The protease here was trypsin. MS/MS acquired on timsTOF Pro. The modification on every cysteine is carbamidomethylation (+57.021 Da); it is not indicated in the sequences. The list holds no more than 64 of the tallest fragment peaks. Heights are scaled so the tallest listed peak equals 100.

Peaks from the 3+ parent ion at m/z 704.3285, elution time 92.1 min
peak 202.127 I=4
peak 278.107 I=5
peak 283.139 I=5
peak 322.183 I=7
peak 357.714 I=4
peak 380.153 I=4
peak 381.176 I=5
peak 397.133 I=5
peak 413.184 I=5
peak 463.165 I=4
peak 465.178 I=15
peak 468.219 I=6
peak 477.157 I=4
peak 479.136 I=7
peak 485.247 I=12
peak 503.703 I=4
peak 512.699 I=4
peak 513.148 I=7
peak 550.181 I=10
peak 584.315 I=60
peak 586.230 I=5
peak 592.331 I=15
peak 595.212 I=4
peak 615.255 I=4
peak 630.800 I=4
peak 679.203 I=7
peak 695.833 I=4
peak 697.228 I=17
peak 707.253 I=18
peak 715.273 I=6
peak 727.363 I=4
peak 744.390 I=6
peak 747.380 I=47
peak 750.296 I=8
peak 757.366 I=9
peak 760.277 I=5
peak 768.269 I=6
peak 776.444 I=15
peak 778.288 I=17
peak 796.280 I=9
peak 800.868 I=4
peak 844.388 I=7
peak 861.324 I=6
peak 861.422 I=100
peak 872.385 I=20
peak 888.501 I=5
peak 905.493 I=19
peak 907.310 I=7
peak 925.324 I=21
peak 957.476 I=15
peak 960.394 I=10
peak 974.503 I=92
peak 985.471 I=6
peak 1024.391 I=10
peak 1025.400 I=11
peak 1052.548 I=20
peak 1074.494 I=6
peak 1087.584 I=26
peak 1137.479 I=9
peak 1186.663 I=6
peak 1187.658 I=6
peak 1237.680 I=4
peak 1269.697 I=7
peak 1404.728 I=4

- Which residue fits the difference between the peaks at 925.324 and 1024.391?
  The distance between the peaks is 99.067, which fits the residue mass of valine (V), 99.068.

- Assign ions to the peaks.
    322.183 y2 +FR
  485.247 y3 +Y
  584.315 y4 +V
  747.380 y5 +Y
  861.422 y6 +N
  974.503 y7 +I
  1087.584 y8 +L
  1186.663 y9 +V
  1404.728 y11 +AM[+15.9949]
  707.253 b6
  778.288 b7 +A
  925.324 b8 +M[+15.9949]
  1024.391 b9 +V
  1137.479 b10 +L
  468.219 y3-NH3
  844.388 y6-NH3
  957.476 y7-NH3
  1269.697 y10-CH4SO
  760.277 b7-H2O
  861.324 b8-CH4SO
  907.310 b8-H2O
  960.394 b9-CH4SO
  750.296 a7
  465.178 internal M[+15.9949]AM[+15.9949]V
  1025.400 b9 iso1
  1187.658 y9 iso1

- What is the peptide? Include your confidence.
  DLDSEM[+15.9949]AM[+15.9949]VLINYVYFR (confidence 0.99)